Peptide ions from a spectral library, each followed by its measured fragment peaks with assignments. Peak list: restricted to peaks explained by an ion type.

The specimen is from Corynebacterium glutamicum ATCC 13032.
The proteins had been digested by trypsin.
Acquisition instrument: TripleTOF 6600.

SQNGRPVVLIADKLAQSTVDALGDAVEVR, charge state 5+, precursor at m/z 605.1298
<peaks>
158.092[21.86] "y1-17"
171.114[14.70] "LG internal"
175.118[37.16] "y1"
216.100[23.62] "b2"
257.162[15.67] "y2-17"
274.189[81.15] "y2"
286.139[13.71] "VDA internal"
300.156[14.67] "IAD internal"
316.150[9.31] "TVD internal"
385.214[19.34] "y3-18"
403.231[49.24] "y3"
502.302[42.50] "y4"
524.306[9.78] "b10-17^2+"
543.260[26.88] "b5"
573.337[85.45] "y5"
688.362[36.25] "y6"
711.393[18.27] "a7"
727.376[13.45] "y7-18"
739.385[26.03] "b7"
745.386[100.00] "y7"
810.455[24.50] "a8"
838.452[73.19] "b8"
858.470[8.89] "y8"
923.547[47.61] "a9"
934.507[10.85] "b9-17"
951.543[70.61] "b9"
1064.627[37.01] "b10"
1107.664[13.45] "a11"
1135.656[25.85] "b11"
1250.695[65.19] "b12"
1759.985[9.08] "b17-18"
</peaks>
Match confidence: confident